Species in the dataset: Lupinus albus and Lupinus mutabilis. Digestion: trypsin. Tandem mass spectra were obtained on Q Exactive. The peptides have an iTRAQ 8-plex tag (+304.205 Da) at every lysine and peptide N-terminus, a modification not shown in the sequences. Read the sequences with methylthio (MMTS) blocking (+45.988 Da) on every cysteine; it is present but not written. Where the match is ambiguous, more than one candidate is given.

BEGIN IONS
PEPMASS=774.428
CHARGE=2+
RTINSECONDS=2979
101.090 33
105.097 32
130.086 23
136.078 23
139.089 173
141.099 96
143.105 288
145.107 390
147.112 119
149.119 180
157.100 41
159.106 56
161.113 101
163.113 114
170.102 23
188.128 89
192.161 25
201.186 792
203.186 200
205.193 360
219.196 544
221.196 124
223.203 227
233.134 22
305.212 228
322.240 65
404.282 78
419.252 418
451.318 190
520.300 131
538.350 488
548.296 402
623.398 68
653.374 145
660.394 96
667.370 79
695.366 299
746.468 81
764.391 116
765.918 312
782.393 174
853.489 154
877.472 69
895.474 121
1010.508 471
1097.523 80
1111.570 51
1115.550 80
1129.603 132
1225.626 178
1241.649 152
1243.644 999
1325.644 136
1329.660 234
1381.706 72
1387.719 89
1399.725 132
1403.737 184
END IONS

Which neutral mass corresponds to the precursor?
Computed: 1546.841 Da. Method: (m/z − 1.00728) × 2.

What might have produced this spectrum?
#1 NEFSLDSK	99%

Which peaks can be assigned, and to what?
| m/z | ion |
|---|---|
| 305.21 | whole tag |
| 419.25 | b1 |
| 451.32 | y1 |
| 520.30 | a2 |
| 538.35 | y2 |
| 548.30 | b2 |
| 653.37 | y3 |
| 667.37 | a3 |
| 695.37 | b3 |
| 764.39 | b4-H2O |
| 765.92 | parent-NH3^2+ |
| 782.39 | b4 |
| 853.49 | y5 |
| 877.47 | b5-H2O |
| 895.47 | b5 |
| 1010.51 | b6 |
| 1097.52 | b7 |
| 1129.60 | y7 |

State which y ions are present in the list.
y1, y2, y3, y5 and y7.